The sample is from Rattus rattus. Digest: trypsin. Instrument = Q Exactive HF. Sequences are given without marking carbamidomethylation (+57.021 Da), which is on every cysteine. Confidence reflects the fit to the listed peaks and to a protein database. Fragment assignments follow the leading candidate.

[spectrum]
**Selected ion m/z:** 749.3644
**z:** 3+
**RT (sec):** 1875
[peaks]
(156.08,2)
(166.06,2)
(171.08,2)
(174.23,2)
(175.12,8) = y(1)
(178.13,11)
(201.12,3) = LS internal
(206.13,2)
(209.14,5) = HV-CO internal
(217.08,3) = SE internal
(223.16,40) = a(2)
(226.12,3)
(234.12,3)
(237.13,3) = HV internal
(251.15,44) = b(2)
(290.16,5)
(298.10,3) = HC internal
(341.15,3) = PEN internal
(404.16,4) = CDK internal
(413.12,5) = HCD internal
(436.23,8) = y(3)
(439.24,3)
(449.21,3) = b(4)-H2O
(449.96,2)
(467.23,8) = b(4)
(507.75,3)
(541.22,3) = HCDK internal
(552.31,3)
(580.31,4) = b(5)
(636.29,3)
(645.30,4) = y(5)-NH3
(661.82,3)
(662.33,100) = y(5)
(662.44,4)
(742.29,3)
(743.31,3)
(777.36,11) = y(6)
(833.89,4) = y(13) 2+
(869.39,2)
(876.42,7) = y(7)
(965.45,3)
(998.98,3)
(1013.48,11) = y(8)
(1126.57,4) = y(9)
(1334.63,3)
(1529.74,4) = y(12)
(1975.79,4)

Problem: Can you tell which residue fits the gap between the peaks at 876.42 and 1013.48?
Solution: The interval measures 137.06 and matches histidine (H), residue mass 137.06.

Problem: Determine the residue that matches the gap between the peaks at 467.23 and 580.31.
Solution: Measured gap 113.08 versus residue mass 113.08: a match to leucine or isoleucine (L/I).

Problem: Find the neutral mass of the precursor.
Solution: 2245.071 Da, calculated as (m/z − 1.00728) × 3.

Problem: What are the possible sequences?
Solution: HLSELHCDKLHVDPENFR (very high, 99%)

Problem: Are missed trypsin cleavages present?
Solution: Yes, 1; the enzyme did not cut after K9.

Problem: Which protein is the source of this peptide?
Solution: Hemoglobin subunit beta-2 (P11517, Rattus norvegicus), residues 88 to 105; the same sequence is also encoded elsewhere (other genes: 2).

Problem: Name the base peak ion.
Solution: m/z 662.33 is due to y(5), that is, the last 5 residues (PENFR), charge 1+.